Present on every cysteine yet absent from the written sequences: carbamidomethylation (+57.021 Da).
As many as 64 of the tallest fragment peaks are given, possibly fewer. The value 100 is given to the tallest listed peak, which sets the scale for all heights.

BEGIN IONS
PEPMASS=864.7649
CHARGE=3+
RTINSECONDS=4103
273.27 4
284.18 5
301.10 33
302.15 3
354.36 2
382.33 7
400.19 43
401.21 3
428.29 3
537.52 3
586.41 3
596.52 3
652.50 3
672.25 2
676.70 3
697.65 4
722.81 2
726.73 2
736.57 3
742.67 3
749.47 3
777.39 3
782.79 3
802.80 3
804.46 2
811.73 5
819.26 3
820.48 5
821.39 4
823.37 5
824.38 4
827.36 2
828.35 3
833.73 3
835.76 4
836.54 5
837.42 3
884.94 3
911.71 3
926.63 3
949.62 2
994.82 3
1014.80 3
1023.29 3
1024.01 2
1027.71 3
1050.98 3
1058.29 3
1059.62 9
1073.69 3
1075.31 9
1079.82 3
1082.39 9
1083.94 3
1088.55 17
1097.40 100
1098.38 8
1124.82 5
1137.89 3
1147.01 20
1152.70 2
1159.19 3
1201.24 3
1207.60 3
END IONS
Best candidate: unassigned
Measured neutral mass: 2591.273 Da

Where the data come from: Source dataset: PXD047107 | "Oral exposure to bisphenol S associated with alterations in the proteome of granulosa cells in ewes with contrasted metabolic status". The specimen is from Ovis aries. Sample details: strain: Ile-de-France; material: granulosa cells from preovulatory follicles; fraction: gel band 2. The sample was digested using trypsin. Recorded on LTQ Orbitrap Velos. Fragment masses are of low resolution, good to about 0.5 m/z.